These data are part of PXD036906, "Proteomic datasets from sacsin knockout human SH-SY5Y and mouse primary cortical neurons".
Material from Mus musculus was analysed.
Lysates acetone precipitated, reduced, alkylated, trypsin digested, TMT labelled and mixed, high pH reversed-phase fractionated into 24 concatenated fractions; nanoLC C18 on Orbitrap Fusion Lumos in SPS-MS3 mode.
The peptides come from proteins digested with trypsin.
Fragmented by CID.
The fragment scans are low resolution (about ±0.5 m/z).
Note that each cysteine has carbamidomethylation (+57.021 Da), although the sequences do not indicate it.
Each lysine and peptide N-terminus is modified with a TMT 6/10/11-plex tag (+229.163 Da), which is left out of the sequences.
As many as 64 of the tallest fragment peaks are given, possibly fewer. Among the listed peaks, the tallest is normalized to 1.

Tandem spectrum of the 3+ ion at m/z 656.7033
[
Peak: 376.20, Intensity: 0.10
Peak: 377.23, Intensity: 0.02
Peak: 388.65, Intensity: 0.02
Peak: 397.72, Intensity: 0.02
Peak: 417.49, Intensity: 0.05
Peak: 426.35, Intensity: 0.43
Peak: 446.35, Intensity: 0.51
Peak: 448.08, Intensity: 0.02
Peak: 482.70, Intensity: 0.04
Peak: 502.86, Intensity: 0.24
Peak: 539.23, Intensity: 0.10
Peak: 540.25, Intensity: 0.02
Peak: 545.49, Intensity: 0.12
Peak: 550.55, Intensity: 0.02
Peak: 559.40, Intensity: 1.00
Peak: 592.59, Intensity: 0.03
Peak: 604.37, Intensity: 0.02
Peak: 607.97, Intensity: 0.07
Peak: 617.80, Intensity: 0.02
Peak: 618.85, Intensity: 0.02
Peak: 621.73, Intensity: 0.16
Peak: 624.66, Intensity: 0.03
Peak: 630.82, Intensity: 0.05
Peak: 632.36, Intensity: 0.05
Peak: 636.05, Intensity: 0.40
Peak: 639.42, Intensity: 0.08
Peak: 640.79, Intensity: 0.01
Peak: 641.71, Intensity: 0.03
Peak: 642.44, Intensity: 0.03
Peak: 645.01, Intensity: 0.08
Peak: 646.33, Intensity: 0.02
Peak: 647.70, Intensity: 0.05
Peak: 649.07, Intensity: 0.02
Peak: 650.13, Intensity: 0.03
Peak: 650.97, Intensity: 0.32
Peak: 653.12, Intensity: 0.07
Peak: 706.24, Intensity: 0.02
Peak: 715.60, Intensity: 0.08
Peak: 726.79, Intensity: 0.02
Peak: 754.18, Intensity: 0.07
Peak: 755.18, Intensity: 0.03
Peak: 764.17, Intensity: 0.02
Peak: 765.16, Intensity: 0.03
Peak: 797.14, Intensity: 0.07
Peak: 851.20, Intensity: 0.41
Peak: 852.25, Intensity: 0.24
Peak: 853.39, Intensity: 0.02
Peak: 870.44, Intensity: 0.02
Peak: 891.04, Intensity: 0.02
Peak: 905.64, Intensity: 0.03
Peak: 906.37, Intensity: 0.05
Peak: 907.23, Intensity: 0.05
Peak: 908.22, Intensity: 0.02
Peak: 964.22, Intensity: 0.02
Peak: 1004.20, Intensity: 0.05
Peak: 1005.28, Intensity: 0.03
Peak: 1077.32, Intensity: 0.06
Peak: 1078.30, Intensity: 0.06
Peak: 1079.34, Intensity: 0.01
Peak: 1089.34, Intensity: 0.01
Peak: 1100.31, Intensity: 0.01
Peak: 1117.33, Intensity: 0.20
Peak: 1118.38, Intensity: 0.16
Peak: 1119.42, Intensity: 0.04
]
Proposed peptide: FRNEDIIPTNYK
Reliability: high
Other candidates: none in contention
Precursor error: -0.1 ppm
Intensity explained: 68%
Backbone bonds with an ion: 6 of 11
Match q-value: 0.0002
Source protein: Peroxisomal membrane protein PMP34 (Slc25a17, O70579)
Organism: Mus musculus
Precursor neutral mass: 1967.088 Da
Annotated peaks: 376.20 y1 +K, 653.12 y3 +NY, 754.18 y4 +T, 851.20 y5 +P, 426.35 y5^2, 482.70 y6^2 +I, 1077.32 y7 +I, 446.35 b5^2, 1004.20 b6 +I, 502.86 b6^2, 1117.33 b7 +I, 559.40 b7^2, 636.05 y3-17, 539.23 y2 or y7^2, 377.23 y1+i, 755.18 y4+i, 852.25 y5+i, 1005.28 b6+i, 1118.38 b7+i